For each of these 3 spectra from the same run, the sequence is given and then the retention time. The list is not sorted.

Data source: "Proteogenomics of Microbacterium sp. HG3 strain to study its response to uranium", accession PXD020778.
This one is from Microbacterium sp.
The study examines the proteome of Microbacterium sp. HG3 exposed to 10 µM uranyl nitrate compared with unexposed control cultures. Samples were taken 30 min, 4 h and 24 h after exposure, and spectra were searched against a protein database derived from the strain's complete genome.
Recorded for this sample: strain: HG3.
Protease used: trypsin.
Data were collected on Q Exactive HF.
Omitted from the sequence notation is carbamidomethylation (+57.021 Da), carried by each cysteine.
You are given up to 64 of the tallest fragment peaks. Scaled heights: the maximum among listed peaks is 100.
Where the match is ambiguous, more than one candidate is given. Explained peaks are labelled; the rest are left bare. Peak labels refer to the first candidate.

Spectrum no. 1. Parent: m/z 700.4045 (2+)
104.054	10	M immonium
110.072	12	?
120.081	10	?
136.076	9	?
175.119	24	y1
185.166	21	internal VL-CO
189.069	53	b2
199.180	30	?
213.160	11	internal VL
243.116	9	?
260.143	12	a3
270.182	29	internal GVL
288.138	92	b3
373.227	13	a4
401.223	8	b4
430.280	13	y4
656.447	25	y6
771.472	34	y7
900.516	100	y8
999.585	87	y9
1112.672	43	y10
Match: MGVLVEDLLALAR 0.99
Recorded at 120.2 min

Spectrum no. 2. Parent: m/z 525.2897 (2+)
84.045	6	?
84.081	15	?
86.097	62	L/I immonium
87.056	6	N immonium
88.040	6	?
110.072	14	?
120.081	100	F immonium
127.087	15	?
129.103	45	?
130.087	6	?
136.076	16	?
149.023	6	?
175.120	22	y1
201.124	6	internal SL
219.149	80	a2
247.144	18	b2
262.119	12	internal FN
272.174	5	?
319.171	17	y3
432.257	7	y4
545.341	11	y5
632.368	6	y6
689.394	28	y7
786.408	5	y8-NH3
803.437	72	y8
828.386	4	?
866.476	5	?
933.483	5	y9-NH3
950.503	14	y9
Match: VFNGSLIGSR 0.99
Recorded at 40.0 min

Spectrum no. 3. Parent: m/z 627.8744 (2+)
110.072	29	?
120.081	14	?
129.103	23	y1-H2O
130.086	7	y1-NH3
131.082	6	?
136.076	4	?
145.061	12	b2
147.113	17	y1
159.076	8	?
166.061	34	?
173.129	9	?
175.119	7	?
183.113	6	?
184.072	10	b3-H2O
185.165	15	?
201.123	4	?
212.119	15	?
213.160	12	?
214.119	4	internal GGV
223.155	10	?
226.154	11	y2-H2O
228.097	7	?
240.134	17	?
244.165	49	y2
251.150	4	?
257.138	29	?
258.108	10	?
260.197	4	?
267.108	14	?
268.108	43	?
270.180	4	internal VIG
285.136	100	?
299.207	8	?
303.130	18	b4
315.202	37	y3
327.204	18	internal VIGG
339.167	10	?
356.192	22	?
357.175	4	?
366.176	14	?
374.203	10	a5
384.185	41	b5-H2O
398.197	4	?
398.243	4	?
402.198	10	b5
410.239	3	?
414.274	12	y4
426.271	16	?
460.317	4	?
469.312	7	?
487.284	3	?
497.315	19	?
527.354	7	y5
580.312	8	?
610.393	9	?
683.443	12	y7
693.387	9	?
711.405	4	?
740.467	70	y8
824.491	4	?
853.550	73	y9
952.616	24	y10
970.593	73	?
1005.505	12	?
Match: GSGTVIGGVIVAPK 0.99
Recorded at 50.4 min